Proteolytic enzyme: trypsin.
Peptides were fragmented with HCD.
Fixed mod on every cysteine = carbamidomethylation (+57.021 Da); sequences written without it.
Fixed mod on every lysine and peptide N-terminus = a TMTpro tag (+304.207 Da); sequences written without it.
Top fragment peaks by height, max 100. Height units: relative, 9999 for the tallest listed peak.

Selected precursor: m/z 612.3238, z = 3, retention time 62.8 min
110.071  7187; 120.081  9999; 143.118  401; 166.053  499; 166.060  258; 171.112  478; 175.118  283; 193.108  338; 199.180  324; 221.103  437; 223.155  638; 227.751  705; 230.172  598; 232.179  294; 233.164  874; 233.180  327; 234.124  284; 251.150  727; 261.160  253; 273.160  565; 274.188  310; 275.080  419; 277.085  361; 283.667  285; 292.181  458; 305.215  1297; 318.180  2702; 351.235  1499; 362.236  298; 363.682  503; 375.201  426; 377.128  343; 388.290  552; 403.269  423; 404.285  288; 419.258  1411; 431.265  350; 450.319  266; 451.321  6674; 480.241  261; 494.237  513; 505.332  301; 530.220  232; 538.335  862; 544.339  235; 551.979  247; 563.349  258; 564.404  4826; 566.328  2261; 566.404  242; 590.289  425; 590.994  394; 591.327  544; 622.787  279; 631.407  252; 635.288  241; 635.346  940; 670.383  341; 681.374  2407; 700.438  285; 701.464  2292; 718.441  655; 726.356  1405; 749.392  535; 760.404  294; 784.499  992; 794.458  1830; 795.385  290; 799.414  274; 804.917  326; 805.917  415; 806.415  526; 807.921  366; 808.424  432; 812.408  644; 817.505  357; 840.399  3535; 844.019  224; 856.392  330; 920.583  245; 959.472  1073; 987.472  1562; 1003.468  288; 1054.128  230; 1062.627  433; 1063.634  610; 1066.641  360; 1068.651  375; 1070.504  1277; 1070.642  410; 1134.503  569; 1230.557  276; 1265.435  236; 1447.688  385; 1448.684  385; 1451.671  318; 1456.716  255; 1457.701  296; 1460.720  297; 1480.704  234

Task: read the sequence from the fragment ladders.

Precursor m/z = 612.3238, charge = 3+, neutral mass = 1833.950 Da.

In the y series, reading runs from the C-terminus and begins at water plus a proton (19.018):
y1 451.321: +432.303 = K(+304.21)
y2 564.404: +113.083 = L/I
y3 701.464: +137.060 = H
The last y ion falls 1133.49 short of MH+, which corresponds to a gap of unknown composition

b-ion ladder, read starting at the N-terminus, from a single proton (1.007):
b1 362.236: +361.229 = G with the terminal +304.21
b2 419.258: +57.022 = G
b3 566.328: +147.070 = F
b4 726.356: +160.028 = C(+57.02)
b5 840.399: +114.043 = N
b6 987.472: +147.073 = F
b7 1134.503: +147.031 = M(+15.99)
From the final b ion to the whole peptide (MH+ minus water): 682.44 = a gap of unknown composition

We match the spectrum to GGFCNFM(ox)HLK, calculated mass 1833.952 Da. Note that the steps do not separate L from I.

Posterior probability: 0.99
Ions assigned: 451.321 y1 | 564.404 y2 | 701.464 y3 | 351.235 y3++ | 362.236 b1 | 419.258 b2 | 566.328 b3 | 726.356 b4 | 840.399 b5 | 987.472 b6 | 1134.503 b7 | 784.499 y4-CH4SO | 1456.716 y9-NH3 | 1070.504 b7-CH4SO | 538.335 a3 | 812.408 a5 | 959.472 a6 | 590.994 prec-CH4SO+++ | 223.155 internal HL-CO | 251.150 internal HL | 275.080 internal CN | 110.071 H immonium | 120.081 F immonium | 305.215 tag ion | 591.327 prec-CH4SO+++ 13C